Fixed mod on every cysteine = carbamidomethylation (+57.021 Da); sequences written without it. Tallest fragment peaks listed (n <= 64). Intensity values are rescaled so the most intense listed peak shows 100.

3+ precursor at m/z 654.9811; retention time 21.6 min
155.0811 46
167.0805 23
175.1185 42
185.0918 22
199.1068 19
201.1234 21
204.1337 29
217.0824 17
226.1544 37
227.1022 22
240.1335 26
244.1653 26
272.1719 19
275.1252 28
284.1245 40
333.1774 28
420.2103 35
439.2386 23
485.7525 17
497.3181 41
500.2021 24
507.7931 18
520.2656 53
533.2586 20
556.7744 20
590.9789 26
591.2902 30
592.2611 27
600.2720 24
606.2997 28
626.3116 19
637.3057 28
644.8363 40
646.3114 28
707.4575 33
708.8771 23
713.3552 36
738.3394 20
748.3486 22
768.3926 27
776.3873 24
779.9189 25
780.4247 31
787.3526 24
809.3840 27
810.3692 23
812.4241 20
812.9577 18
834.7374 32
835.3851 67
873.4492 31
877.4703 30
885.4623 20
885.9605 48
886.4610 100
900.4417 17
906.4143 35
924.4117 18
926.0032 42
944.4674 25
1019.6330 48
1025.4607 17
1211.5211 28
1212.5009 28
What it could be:
1) HHPPMLVSSAASSQAEADK [almost certain, 99%]
Chemical formula: C82H131N25O29S
Calculated monoisotopic mass: 1961.9265 Da
Share of listed intensity explained: 18%
Bonds covered: 9 of 18
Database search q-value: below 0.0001
Source protein: Triple functional domain protein (Trio, Q0KL02)
Position in protein: 2348-2366
Species: Mus musculus
Precursor neutral mass: 1961.921 Da
Order not fixed by the main ion series: P3-M5, S8-A10, S13-Q14, A15-E16, A17-K19
Fragment matches: b2 275.13 | y3 333.18 | b10-H2O++ 520.27 | y5 533.26 | b5 600.27 | b6 713.36 | y7 748.35 | b7 812.42 | y8 835.39 | y9 906.41

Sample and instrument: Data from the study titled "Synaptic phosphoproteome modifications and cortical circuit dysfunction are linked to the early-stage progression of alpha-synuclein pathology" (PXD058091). Origin (species): Mus musculus. The sample: strain: C57; material: sensorimotor cortex homogenate; treatment: alpha-synuclein preformed fibrils; time: 3 months post-injection; extract: phosphopeptide enrichment (PolyMAC). Protein digestion was performed with trypsin. The fragmentation method was HCD, and the measurements were made on Orbitrap Fusion Lumos.